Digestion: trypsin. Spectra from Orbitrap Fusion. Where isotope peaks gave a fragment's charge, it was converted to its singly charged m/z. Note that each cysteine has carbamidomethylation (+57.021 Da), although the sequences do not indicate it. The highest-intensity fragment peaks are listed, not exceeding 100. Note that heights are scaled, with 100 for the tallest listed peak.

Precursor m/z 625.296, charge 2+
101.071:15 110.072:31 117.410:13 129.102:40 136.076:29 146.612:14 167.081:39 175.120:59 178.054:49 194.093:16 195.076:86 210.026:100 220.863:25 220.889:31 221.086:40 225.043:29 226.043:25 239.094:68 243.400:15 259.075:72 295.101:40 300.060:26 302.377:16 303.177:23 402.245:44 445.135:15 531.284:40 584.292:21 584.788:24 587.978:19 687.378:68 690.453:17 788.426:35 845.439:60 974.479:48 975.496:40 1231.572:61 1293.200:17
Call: QM(ox)EGTGVEVQR, probability 0.99
Cleavages seen: 8 of 10
Order taken from the database: Q1-M2, G6-V7
Assignments: b2-17 = 259.075 | y6 = 687.378 | y8 = 845.439 | y1 = 175.120 | y9 = 974.479 | y3 = 402.245 | y4 = 531.284 | y7 = 788.426 | y2 = 303.177 | a1 = 101.071 | b4-17 = 445.135